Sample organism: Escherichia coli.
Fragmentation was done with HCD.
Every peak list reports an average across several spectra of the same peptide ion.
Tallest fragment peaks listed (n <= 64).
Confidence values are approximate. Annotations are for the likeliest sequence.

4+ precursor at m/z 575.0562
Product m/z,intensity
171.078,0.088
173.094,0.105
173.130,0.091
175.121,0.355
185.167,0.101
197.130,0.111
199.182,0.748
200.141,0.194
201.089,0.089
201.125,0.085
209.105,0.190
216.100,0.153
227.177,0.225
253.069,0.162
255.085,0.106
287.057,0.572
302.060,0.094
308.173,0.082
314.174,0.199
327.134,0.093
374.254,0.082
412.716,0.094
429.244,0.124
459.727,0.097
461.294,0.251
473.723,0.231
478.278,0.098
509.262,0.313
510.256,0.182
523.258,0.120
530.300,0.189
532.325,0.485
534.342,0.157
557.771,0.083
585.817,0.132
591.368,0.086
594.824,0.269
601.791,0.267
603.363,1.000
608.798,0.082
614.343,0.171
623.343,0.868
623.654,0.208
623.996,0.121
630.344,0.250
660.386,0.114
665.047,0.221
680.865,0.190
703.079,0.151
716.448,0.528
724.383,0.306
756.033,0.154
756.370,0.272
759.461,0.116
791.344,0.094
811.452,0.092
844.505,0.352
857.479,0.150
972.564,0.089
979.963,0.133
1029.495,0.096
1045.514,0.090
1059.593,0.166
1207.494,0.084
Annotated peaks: 175.121 -> y1; 374.254 -> y3; 532.325 -> y5; 603.363 -> y6; 716.448 -> y7; 844.505 -> y8; 972.564 -> y9; 1059.593 -> y10; 530.300 -> y10^2; 594.824 -> y11^2; 630.344 -> y12^2; 680.865 -> y13^2; 724.383 -> y14^2; 227.177 -> b2; 534.342 -> b5; 591.368 -> b6; 478.278 -> y9-17^2; 585.817 -> y11-18^2; 199.182 -> a2; 173.094 -> internal TA; 200.141 -> internal AK; 201.089 -> internal AE; 209.105 -> internal AH; 216.100 -> internal SQ; 308.173 -> internal AHV
Call: LIAHVGC(cam)VSTAESQQLAASAKR 99%
Modifications: carbamidomethylation on C7
Formula: C96H165N31O32S
Share of listed intensity explained: 49%
Backbone bonds with an ion: 15 of 21
Protein: N-acetylneuraminate lyase (nanA, P0A6L4)
Protein positions: 76-97